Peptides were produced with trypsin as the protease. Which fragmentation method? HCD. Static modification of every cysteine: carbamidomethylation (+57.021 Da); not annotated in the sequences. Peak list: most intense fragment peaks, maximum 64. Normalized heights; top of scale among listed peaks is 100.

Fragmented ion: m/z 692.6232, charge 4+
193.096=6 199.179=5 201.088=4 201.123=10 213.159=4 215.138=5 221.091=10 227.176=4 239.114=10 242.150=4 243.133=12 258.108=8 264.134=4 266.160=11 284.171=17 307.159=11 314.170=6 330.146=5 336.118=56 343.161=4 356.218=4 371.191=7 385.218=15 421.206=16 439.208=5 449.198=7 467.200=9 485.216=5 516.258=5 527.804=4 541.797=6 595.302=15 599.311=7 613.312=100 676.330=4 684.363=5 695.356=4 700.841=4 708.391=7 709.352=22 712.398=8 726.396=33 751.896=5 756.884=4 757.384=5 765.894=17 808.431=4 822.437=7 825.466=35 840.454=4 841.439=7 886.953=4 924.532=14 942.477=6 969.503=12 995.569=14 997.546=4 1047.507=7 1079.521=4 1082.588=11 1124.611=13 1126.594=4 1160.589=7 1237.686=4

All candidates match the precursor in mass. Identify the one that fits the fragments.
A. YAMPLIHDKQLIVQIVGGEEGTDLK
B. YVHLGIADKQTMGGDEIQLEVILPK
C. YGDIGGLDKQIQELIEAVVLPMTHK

YGDIGGLDKQIQELIEAVVLPMTHK, option C. Matched ions (b and y): 2 for A, 1 for B and 21 for C.

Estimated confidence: 99%
Peak annotations: 193.096 a2; 199.179 int LI-28; 201.088 int EA; 213.159 int VL; 215.138 int EL-28; 221.091 b2; 227.176 int LI; 239.114 int TH; 242.150 int QI; 243.133 int EL; 258.108 int QE; 266.160 y2-18; 284.171 y2; 307.159 y5^2+; 314.170 int IEA; 330.146 int PMT; 336.118 b3; 343.161 int GDIG; 356.218 int ELI; 371.191 int IQE; 385.218 y3; 421.206 a4; 449.198 b4; 516.258 y4; 595.302 y5-18; 613.312 y5; 676.330 b7; 700.841 b13-17^2+; 708.391 y6-18; 709.352 b13^2+; 726.396 y6; 756.884 b14-18^2+; 757.384 b14-17^2+; 765.894 b14^2+; 808.431 y7-17; 822.437 b15^2+; 825.466 y7; 886.953 b16^2+; 924.532 y8; 995.569 y9; 1047.507 b10; 1124.611 y10; 1160.589 b11; 1237.686 y11